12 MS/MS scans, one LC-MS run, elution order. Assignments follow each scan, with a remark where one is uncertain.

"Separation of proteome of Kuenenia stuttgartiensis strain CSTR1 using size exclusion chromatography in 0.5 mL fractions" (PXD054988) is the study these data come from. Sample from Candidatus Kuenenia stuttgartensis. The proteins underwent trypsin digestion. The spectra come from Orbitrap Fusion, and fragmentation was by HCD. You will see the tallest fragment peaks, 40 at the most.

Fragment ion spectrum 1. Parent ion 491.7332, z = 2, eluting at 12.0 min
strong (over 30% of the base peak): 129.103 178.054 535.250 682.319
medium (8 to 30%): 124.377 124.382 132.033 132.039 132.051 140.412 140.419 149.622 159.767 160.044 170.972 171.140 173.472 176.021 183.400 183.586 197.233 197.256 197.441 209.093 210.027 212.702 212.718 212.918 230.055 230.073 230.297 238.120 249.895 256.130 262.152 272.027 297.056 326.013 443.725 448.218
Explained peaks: y6 682.319, b4 535.250, y2 262.152, b3 448.218
Sequence: [Carbamidomethyl]-DKFSGESR (uncertain)

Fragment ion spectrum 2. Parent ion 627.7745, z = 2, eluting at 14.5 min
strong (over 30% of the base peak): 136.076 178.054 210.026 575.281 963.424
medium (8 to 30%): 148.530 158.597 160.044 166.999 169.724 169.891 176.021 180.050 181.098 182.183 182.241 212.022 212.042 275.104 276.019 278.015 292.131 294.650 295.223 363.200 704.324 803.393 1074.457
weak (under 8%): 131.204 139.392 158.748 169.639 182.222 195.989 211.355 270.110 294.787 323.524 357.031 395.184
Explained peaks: y8 963.424, y5 575.281, imm Y 136.076, y6 704.324, y7 803.393, b2 292.131, y3 363.200, b2-NH3 275.104, y9-NH3 1074.457
Sequence: YQC[Carbamidomethyl]VEPDSTR (secure)
Bonds covered: 5 of 9

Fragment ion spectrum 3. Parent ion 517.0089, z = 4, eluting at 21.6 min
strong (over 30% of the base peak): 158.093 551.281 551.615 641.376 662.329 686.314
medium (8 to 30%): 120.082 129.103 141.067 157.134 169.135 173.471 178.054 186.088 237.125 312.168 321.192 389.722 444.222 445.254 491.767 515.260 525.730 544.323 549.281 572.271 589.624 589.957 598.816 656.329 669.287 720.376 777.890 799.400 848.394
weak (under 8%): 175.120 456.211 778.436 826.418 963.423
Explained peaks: y6 641.376, y15+++ isotope 551.615, y15+++ 551.281, a2 158.093, imm F 120.082, y9++ 491.767, y16+++ isotope 589.957, b2 186.088, y6++ 321.192, y12++ 656.329, y14++ 777.890, y4 445.254, y10++ 549.281, y13++ 720.376, y7++ 389.722, y16+++ 589.624, y11++ 598.816, y5 544.323, y1 175.120, y7 778.436, y15++ 826.418, DPDK internal 456.211
Sequence: NAIDPDKDVDGFHPVNVGR (secure)
Bonds covered: 14 of 18

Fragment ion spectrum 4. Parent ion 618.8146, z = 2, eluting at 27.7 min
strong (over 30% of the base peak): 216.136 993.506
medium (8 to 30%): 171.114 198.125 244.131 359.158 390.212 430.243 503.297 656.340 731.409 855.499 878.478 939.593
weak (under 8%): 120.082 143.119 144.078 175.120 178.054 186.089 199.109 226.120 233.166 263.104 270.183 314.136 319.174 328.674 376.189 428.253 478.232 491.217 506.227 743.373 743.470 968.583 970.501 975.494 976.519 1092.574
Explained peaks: y9 993.506, a2 216.136, y8 878.478, b3 359.158, y5 503.297, y7 731.409, b2 244.131, y4 390.212, imm F 120.082, b4 506.227, y3 319.174, y10 1092.574, y9-H2O 975.494, DFID internal 491.217, b2-H2O 226.120, y1 175.120, DFI internal 376.189, DF internal 263.104, a4 478.232
Sequence: [Carbamidomethyl]-SVDFIDIASGR (favoured)

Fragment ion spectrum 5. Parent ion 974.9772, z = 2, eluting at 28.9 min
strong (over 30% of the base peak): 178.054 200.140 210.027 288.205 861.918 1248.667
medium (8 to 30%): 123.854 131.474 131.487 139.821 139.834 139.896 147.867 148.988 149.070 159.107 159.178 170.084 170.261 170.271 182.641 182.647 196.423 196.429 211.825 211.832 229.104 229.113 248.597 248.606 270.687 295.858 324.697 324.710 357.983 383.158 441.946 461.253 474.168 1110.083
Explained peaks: y10 1248.667, a2 200.140, y3 461.253
Sequence: NLPDC[Carbamidomethyl]TPEATIYLWQK (uncertain)

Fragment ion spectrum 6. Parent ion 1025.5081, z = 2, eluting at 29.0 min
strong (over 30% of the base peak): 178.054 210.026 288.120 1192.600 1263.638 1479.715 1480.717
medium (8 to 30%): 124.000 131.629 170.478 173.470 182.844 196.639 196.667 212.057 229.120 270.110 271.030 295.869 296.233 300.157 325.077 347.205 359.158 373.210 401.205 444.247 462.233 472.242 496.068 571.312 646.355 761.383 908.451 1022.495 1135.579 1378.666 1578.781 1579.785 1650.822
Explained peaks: y14 isotope 1480.717, y14 1479.715, y11 1192.600, b3 288.120, y12 1263.638, b5 472.242, y9 1022.495, y13 1378.666, y3 347.205, b4 401.205, y6 646.355, a4 373.210, y15 isotope 1579.785, y15 1578.781, y4 462.233, b3-H2O 270.110, a5 444.247, DI internal 229.120, y8 908.451, y7 761.383, y10 1135.579, b6 571.312, DIA internal 300.157
Sequence: ATDIAVTDAGLNFDAIDTAR (secure)
Bonds covered: 14 of 19

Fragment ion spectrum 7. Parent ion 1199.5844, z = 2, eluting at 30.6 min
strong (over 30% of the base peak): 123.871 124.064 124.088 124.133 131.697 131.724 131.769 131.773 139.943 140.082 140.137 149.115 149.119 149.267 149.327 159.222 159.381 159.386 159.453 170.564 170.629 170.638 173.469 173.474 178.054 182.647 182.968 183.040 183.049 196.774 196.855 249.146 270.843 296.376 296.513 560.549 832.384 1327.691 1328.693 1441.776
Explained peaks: y12 isotope 1328.693, y12 1327.691, y7 832.384
Sequence: NNSNWN[Deamidated]GGILPVSVIGEENVER (outside chance) / NN[Deamidated]SNWNGGILPVSVIGEENVER (outside chance) / NNSN[Deamidated]WNGGILPVSVIGEENVER (outside chance) / N[Deamidated]NSNWNGGILPVSVIGEENVER (outside chance)

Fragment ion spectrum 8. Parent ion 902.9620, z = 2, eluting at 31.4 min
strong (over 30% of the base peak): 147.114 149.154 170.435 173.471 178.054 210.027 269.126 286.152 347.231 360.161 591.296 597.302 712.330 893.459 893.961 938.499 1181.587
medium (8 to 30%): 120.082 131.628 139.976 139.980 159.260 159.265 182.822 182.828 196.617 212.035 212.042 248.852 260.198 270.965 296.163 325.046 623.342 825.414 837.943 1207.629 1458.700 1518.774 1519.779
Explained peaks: p-H2O++ isotope 893.961, p-H2O++ 893.459, b10 1181.587, b6 712.330, y1 147.114, y3 347.231, b5 597.302, b8 938.499, b2-NH3 269.126, b2 286.152, b10++ 591.296, y14++ 837.943, b7 825.414, y5 623.342, imm F 120.082, y2 260.198, y13 isotope 1519.779, y13 1518.774, y10 1207.629
Sequence: ERPVDDILNEFESIK as its M+1 isotope (secure)
Bonds covered: 10 of 14

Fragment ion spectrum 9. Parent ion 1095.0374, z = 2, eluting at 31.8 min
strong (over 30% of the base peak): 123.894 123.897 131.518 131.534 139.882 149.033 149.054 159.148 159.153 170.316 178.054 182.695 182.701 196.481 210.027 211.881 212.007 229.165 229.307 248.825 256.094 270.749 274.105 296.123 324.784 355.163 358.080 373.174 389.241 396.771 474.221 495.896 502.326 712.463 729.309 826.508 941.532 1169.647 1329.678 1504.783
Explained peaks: b2-H2O 256.094, b3-H2O 355.163, y11 1329.678, y3 389.241, y6 712.463, b2 274.105, y7 826.508, y4 502.326, b3 373.174, y10 1169.647, b4 474.221, b7-H2O 729.309, y8 941.532
Sequence: [Carbamidomethyl]-DTVTGDTLC[Carbamidomethyl]DLDNPIILEK (favoured)

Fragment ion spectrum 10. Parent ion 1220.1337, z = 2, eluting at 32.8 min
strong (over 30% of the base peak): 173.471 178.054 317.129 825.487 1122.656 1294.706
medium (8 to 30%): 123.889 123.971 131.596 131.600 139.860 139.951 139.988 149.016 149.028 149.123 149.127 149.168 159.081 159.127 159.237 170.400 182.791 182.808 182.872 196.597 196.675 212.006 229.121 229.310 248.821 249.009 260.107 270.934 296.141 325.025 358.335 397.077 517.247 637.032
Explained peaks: y7 825.487, y10 1122.656, b3 317.129, y12 1294.706, b5 517.247, b2 260.107
Sequence: [Carbamidomethyl]-AMGVTPIDFGVGDPTVPTPEIIR (uncertain)

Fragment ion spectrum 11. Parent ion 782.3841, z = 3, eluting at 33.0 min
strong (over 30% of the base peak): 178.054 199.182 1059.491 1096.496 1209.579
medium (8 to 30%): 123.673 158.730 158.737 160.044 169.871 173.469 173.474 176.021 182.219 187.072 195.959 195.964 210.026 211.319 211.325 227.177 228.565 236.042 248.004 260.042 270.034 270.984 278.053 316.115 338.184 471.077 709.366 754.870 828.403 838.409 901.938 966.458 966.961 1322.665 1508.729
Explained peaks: a2 199.182, y17++ 1059.491, y9 1209.579, y8 1096.496, y14++ 901.938, y10 1322.665, y12 1508.729, b2 227.177, y13++ 828.403, y12++ 754.870, GE internal 187.072, GEE internal 316.115, y15++ isotope 966.961, y6 838.409, y2 338.184, y5 709.366, y15++ 966.458
Sequence: LIGEEFFGEIIEEENKEYR as its M+1 isotope (secure)
Bonds covered: 11 of 18

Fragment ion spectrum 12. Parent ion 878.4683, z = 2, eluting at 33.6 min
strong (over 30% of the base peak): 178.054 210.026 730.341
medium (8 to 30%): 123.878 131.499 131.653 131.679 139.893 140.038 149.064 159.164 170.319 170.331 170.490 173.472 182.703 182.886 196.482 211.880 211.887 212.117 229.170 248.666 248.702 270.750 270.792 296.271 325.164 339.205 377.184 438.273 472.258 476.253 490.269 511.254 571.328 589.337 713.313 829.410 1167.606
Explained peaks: y7 730.341, VPIQ internal 438.273, PIQ internal 339.205, y11 1167.606, PIGNE internal 511.254, b5 490.269, y8 829.410, y7-NH3 713.313, GFTA internal 377.184, b6-H2O 571.328, b6 589.337, b5-H2O 472.258
Sequence: LGFTAVPIQVPIGNESN (probable)
Bonds covered: 4 of 16